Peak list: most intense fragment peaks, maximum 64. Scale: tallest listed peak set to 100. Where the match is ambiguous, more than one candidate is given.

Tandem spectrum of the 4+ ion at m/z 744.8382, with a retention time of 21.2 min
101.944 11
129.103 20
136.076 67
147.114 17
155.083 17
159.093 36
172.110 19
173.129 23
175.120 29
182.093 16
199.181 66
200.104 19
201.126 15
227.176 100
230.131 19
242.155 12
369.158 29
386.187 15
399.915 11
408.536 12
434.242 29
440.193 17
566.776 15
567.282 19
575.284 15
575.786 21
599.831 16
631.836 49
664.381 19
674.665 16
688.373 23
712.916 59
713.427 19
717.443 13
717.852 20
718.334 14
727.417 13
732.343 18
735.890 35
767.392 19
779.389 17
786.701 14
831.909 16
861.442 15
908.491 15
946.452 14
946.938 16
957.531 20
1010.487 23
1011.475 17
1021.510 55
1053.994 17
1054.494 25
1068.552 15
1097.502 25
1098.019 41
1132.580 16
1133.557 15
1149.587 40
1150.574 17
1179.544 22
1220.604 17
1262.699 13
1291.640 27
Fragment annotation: immonium Y (136.076) | immonium W (159.093) | a2 (172.110) | y1 (175.120) | b2-H2O (182.093) | b2 (200.104) | b3-NH3 (369.158) | b3 (386.187) | b4-NH3 (440.193) | y11^2+ (717.852) | y12^2+ (767.392) | y13^2+ (831.909) | y15^2+ (946.452) | y17^2+ (1010.487) | y18^2+ (1053.994) | y18^2+ isotope (1054.494) | y19^2+ (1097.502) | y9-NH3 (1179.544)
Peptide candidates:
1. QAWAYYSSGANDEVTHRENHNAYHR - 90%
Theoretical neutral mass: 2975.3084 Da
Precursor error: +5.1 ppm
Bond coverage: 10 of 24
Protein: L-lactate dehydrogenase (cytochrome) (CYB2, P00175)
Position in protein: 219-243
Organism: Saccharomyces cerevisiae
Precursor neutral mass: 2975.324 Da
Stretches of unproven order: Q1-A2, A4-Y6, G9-A10, N11-D12, T15-H24

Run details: Sample from Saccharomyces cerevisiae. Sample conditions: material: mitochondria; genotype: fmp40 deletion; method: Orbitrap Exploris 480, DDA positive mode. For digestion, trypsin was used. Fragmentation used: HCD.